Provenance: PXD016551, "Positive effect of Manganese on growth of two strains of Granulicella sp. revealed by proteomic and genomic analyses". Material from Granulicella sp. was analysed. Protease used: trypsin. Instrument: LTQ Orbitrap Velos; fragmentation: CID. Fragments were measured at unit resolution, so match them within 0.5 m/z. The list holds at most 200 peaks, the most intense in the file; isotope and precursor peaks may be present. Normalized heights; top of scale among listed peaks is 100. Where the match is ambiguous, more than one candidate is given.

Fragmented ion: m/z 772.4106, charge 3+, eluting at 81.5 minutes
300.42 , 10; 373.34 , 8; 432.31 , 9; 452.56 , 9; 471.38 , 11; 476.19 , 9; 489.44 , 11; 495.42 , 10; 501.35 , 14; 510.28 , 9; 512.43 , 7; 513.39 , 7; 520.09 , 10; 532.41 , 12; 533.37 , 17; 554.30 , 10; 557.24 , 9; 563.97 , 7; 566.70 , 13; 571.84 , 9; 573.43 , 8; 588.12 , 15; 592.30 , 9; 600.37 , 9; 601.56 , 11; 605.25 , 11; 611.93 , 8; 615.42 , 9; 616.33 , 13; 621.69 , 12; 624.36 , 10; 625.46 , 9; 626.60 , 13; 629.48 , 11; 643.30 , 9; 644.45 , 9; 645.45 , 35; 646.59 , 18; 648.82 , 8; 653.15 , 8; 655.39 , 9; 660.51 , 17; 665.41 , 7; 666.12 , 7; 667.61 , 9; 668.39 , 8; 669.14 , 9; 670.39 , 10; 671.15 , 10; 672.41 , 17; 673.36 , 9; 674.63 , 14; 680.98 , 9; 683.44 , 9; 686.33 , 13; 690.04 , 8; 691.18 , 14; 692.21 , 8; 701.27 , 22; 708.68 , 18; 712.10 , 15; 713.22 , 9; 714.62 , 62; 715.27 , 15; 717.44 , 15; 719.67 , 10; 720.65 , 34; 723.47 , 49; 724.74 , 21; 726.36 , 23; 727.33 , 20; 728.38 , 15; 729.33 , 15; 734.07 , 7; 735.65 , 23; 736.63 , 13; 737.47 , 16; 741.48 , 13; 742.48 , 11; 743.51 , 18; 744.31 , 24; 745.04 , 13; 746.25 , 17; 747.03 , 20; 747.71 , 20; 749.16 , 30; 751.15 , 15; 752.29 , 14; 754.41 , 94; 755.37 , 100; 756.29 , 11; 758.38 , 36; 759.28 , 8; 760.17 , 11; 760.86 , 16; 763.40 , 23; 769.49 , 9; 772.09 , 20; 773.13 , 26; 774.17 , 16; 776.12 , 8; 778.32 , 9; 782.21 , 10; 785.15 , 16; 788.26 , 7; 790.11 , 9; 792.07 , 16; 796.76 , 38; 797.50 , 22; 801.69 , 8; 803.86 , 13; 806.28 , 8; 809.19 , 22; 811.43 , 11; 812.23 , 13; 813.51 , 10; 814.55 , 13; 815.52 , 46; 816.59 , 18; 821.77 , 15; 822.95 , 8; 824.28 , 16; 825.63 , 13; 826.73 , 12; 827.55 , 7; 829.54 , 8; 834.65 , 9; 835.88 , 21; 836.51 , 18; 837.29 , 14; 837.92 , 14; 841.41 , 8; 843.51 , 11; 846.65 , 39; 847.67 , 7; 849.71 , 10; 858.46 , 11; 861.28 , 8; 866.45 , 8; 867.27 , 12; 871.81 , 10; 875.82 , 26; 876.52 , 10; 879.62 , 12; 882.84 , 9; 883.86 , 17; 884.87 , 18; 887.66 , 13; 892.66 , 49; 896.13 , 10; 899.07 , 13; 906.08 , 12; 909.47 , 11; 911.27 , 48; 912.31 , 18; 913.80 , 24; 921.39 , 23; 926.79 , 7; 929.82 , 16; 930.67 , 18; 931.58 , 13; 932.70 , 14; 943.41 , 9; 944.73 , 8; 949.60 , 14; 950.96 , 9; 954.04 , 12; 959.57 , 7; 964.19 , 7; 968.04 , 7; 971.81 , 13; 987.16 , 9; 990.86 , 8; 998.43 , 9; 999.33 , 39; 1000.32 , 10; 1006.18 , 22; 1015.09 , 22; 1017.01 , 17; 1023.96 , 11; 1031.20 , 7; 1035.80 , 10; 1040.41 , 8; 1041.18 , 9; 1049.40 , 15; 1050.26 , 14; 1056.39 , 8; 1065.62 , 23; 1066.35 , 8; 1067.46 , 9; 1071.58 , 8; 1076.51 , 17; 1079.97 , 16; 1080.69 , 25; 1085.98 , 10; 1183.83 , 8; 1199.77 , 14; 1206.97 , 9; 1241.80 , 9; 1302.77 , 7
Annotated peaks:
532.41	y5
645.45	y6
758.38	y7
815.52	y8
930.67	y9
615.42	y12^2
796.76	y15^2
846.65	y16^2
911.27	y17^2
495.42	b5
624.36	b6
723.47	b7
892.66	b17^2
999.33	b19^2
646.59	y6 iso1
759.28	y7 iso1
816.59	y8 iso1
931.58	y9 iso1
Shortlist:
* GVPQIEVTFDIDAN[Deamidated]GILNVTAK	95%
Mods: deamidation on N14 | Chemical formula: C103H167N25O35 | Mass error: +1.9 ppm | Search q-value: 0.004 | Measured neutral mass: 2314.210 Da